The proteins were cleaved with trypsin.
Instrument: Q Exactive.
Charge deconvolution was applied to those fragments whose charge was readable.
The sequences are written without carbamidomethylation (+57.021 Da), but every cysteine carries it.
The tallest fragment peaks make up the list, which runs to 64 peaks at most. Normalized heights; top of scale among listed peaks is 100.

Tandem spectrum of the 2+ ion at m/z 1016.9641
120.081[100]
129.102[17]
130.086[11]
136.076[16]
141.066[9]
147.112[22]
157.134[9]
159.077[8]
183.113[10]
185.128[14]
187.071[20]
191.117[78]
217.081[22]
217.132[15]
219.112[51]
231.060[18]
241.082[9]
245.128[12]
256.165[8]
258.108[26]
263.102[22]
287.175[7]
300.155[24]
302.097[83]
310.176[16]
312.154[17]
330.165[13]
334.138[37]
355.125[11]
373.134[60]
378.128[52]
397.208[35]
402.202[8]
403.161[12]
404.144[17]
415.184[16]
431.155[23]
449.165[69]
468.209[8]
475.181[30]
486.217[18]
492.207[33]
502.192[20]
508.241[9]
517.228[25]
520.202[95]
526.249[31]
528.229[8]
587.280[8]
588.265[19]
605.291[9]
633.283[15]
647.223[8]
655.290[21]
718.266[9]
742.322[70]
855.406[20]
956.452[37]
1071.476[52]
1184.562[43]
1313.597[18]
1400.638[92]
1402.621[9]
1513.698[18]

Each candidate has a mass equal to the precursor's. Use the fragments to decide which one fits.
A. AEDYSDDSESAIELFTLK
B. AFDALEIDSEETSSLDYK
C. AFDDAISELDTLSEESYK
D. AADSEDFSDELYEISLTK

Selected: C, AFDDAISELDTLSEESYK.

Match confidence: 99%
Labelled peaks: y1 147.11, y2 310.18, y3 397.21, y4 526.25, y5 655.29, y6 742.32, y7 855.41, y8 956.45, y9 1071.48, y10 1184.56, y11 1313.60, y12 1400.64, b2 219.11, b3 334.14, b4 449.17, b5 520.20, b6 633.28, y1-H2O 129.10, y1-NH3 130.09, y4-H2O 508.24, b4-H2O 431.16, b5-H2O 502.19, a2 191.12, a5 492.21, a6 605.29, AI-CO internal 157.13, DA-CO internal 159.08, AI internal 185.13, DA internal 187.07, SE internal 217.08, DD internal 231.06, FD internal 263.10, DAI internal 300.16, DDA internal 302.10, ISE-H2O internal 312.15, ISE internal 330.17, FDD internal 378.13, DDAI internal 415.18, immonium F 120.08, immonium Y 136.08